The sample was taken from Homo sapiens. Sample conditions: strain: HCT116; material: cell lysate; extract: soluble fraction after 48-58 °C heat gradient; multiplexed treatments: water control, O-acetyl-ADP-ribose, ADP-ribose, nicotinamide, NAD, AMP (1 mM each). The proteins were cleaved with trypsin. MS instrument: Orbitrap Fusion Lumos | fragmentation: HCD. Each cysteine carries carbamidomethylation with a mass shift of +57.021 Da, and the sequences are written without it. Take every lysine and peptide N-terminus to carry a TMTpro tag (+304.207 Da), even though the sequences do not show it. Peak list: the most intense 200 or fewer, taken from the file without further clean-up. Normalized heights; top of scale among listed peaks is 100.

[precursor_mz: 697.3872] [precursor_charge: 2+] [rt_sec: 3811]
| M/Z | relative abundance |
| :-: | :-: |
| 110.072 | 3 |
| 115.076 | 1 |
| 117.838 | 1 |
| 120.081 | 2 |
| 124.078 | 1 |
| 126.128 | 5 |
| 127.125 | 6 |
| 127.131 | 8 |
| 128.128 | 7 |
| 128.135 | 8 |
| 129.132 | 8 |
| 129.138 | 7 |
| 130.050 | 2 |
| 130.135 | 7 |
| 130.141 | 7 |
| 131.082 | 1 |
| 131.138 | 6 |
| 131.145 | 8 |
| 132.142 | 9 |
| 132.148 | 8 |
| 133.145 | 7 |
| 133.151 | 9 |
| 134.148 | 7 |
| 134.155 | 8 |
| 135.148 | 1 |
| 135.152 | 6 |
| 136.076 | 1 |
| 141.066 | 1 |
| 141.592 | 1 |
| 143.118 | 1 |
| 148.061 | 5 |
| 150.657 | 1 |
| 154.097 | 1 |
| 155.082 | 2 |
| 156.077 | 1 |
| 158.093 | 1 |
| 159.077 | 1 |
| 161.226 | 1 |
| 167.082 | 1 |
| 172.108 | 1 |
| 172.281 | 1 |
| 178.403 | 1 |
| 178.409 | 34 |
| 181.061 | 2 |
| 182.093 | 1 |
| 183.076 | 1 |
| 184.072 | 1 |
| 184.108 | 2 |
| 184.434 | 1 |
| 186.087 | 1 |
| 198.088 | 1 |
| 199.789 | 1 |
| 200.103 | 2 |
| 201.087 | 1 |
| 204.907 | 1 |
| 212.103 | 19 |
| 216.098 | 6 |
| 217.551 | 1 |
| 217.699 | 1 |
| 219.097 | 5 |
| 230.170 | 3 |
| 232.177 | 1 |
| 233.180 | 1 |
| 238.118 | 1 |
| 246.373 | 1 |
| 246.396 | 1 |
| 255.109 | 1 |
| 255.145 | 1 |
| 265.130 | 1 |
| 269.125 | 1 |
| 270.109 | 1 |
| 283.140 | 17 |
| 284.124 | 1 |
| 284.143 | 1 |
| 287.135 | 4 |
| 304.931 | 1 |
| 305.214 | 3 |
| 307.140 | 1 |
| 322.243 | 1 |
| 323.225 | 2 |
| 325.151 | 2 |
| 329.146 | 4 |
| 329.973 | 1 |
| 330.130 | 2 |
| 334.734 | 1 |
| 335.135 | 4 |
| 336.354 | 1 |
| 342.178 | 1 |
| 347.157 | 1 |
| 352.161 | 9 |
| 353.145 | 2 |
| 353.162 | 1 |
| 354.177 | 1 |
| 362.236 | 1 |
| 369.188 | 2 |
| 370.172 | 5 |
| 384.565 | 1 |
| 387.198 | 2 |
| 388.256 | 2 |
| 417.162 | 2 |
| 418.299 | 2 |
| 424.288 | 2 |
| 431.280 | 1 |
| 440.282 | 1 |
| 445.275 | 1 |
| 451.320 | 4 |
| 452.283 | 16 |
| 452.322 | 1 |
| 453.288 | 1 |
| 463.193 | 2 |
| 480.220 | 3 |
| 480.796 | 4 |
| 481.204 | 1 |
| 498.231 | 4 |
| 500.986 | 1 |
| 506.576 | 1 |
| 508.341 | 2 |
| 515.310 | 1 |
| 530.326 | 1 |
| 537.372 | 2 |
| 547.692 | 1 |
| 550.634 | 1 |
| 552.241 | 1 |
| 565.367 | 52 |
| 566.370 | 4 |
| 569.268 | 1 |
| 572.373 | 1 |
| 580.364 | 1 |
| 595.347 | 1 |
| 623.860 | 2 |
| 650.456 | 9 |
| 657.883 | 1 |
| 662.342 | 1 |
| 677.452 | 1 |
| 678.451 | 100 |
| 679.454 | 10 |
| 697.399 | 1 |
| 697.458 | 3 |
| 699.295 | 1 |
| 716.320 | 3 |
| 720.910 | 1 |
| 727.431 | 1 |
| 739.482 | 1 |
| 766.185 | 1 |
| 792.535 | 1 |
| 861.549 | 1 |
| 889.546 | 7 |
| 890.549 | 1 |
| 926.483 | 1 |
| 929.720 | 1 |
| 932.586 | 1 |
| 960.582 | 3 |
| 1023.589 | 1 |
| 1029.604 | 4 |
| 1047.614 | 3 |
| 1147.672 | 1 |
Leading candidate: FLIPNASQAE 99%
Modified residues: only the fixed ones
Elemental formula: C57[13C]7H101N13[15N]2O19
Matched intensity: 76%
Backbone bonds with an ion: 8 of 9
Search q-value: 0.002
Source protein: 14-3-3 protein zeta/delta (YWHAZ, P63104)
Observed mass: 1392.760 Da
Peptide ends: one end was not made by the enzyme
Residues whose order the peaks leave open: P4-N5
Explained peaks: 148.061 is y1; 219.097 is y2; 347.157 is y3; 716.320 is y7; 452.283 is b1; 565.367 is b2; 678.451 is b3; 889.546 is b5; 960.582 is b6; 1047.614 is b7; 130.050 is y1-H2O; 201.087 is y2-H2O; 329.146 is y3-H2O; 330.130 is y3-NH3; 417.162 is y4-NH3; 699.295 is y7-NH3; 1029.604 is b7-H2O; 424.288 is a1; 537.372 is a2; 650.456 is a3; 861.549 is a5; 932.586 is a6; 131.082 is int AS-CO; 141.066 is int AS-H2O; 158.093 is int NA-CO; 159.077 is int AS; 172.108 is int QA-CO; 184.108 is int PN-CO; 186.087 is int NA; 198.088 is int SQ-H2O; 200.103 is int QA; 212.103 is int PN; 216.098 is int SQ; 269.125 is int ASQ-H2O; 283.140 is int PNA; 287.135 is int ASQ; 370.172 is int PNAS; 498.231 is int PNASQ; 569.268 is int PNASQA; 120.081 is immonium F; 305.214 is tag ion; 126.128 is reporter ion; 127.125 is reporter ion; 127.131 is reporter ion; 128.128 is reporter ion; 128.135 is reporter ion; 129.132 is reporter ion; 129.138 is reporter ion; 130.135 is reporter ion; 130.141 is reporter ion; 131.138 is reporter ion; 131.145 is reporter ion; 132.142 is reporter ion; 132.148 is reporter ion; 133.145 is reporter ion; 133.151 is reporter ion; 134.148 is reporter ion; 134.155 is reporter ion; 135.148 is reporter ion; 135.152 is reporter ion; 284.143 is int PNA iso1; 453.288 is b1 iso1; 566.370 is b2 iso1; 679.454 is b3 iso1; 890.549 is b5 iso1